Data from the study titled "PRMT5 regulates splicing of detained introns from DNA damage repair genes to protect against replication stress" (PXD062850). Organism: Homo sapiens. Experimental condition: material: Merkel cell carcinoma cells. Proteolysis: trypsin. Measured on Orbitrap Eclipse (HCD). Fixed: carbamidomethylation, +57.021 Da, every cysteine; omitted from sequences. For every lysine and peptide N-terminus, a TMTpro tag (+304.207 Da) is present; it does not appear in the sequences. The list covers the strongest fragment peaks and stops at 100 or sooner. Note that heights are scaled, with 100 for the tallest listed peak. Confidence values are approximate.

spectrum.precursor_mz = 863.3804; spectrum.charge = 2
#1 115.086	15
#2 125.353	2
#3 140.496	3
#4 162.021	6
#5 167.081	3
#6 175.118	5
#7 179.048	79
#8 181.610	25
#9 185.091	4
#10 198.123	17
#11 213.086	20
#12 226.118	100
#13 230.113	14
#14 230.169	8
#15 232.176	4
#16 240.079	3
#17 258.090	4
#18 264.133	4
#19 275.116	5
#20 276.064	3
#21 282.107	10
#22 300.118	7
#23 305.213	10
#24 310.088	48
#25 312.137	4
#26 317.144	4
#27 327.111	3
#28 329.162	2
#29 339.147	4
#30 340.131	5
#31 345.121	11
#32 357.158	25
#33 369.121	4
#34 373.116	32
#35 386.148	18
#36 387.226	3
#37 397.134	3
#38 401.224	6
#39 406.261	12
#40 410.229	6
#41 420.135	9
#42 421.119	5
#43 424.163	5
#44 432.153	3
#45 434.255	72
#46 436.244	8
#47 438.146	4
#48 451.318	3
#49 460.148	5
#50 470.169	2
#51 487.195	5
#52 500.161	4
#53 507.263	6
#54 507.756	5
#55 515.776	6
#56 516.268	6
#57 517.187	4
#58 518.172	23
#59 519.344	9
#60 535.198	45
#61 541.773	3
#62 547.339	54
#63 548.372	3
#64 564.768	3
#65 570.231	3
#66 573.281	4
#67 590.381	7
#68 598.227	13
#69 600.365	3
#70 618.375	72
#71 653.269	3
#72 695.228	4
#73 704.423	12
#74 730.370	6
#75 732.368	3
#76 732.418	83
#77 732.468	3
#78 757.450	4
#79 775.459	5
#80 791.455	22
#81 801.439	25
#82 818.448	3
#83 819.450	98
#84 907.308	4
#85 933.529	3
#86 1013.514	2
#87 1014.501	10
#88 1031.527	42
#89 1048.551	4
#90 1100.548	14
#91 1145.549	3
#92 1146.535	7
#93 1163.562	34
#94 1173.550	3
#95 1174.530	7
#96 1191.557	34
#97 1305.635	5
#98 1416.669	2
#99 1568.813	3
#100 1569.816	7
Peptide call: ELANSPDCPQMC 99%
Bond coverage: 10 of 11; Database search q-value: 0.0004; Species: Homo sapiens; Precursor neutral mass: 1724.746 Da
Peak assignments: 167.081: int(SP-18) | 179.048: y1 | 185.091: int(SP) | 198.123: int(PQ-28) | 213.086: int(PD) | 226.118: int(PQ) | 258.090: int(CP) | 276.064: int(DC) | 282.107: int(SPD-18) | 300.118: int(SPD) | 305.213: tag ion | 310.088: y2 | 357.158: int(PQM) | 373.116: int(PDC) | 386.148: int(CPQ) | 406.261: a1 | 420.135: y3-18 | 421.119: y3-17 | 434.255: b1 | 438.146: y3 | 460.148: int(SPDC) | 470.169: int(PDCP) | 517.187: y4-18 | 518.172: y4-17 | 519.344: a2 | 535.198: y4 | 547.339: b2 | 590.381: a3 | 598.227: int(PDCPQ) | 600.365: b3-18 | 618.375: b3 | 695.228: y5 | 704.423: a4 | 732.418: b4 | 791.455: a5 | 801.439: b5-18 | 819.450: b5 | 907.308: y7 | 1013.514: b7-18 | 1014.501: b7-17 | 1031.527: b7 | 1163.562: a8 | 1173.550: b8-18 | 1174.530: b8-17 | 1191.557: b8 | 1416.669: b10